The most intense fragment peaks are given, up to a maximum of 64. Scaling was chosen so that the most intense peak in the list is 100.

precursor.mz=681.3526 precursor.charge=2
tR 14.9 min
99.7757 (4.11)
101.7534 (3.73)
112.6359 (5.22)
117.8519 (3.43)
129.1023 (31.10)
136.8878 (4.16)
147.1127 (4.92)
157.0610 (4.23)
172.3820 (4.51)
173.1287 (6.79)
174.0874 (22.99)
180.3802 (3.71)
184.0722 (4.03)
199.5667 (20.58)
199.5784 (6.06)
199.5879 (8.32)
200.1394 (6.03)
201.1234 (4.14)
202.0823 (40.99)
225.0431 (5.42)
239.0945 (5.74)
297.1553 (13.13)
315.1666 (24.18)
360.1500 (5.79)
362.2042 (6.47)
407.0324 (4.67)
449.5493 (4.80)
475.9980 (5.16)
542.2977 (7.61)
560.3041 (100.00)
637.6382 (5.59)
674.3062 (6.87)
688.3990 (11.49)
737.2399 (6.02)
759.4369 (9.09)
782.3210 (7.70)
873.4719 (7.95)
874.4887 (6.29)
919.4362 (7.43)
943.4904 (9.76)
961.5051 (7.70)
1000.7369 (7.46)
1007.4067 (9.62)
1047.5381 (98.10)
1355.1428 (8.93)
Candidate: NSISSNAKPTSQK
Assignment confidence: 99%
Alternative assignments: nothing close
Mods: none
Elemental formula: C55H96N18O22
Monoisotopic mass: 1360.6947 Da
Precursor error: -2.9 ppm
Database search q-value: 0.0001
Species: Schistosoma mansoni
Measured neutral mass: 1360.691 Da
Order taken from the database: N1-S2, P9-T10, S11-Q12
Peak assignments:
- 129.1023: y1-H2O
- 147.1127: y1
- 173.1287: int(SI-CO)
- 174.0874: a2
- 184.0722: b2-H2O
- 200.1394: int(AK)
- 201.1234: int(SI)
- 202.0823: b2
- 297.1553: b3-H2O
- 315.1666: b3
- 360.1500: int(SSNA)
- 362.2042: y3
- 542.2977: y5-H2O
- 560.3041: y5
- 674.3062: b7
- 688.3990: y6
- 759.4369: y7
- 873.4719: y8
- 943.4904: y9-NH3
- 1047.5381: y10

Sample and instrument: Sample origin: Schistosoma mansoni. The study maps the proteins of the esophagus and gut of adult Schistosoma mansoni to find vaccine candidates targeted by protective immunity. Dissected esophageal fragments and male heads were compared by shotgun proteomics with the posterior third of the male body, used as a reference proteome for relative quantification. The peptides come from proteins digested with trypsin.